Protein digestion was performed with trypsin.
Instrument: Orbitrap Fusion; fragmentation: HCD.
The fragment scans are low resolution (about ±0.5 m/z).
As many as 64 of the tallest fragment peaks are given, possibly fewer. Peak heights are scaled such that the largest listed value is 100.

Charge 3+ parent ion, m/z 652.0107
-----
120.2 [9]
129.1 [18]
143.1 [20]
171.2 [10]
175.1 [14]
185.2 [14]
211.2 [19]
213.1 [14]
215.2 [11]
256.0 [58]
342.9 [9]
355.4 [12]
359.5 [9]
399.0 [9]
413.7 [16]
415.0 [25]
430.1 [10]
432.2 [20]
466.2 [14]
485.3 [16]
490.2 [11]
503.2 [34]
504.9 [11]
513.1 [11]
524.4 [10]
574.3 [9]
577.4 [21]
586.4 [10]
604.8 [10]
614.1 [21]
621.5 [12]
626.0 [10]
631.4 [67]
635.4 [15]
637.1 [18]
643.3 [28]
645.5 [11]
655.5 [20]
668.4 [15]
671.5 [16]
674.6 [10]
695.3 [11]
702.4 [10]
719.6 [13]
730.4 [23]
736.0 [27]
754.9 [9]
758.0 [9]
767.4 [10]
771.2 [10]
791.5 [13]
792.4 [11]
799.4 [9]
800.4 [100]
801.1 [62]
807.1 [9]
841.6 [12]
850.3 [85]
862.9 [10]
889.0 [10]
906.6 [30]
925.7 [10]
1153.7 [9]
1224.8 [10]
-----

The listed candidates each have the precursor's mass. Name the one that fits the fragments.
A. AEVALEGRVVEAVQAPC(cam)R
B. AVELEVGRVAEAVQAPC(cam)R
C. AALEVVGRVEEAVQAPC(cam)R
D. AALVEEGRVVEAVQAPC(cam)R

Answer: D

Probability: 99%
Fragment matches:
800.4	y14++
850.3	y15++
631.4	y5
256.0	b3
503.2	y4
906.6	y16++
643.3	y11++
736.0	y13++
730.4	y6
577.4	b11++
432.2	y3
143.1	b2
413.7	b8++
671.5	y12++
466.2	b5-H2O or y8++
175.1	y1
355.4	b4
513.1	b10++
925.7	b9
1224.8	b12
1153.7	b11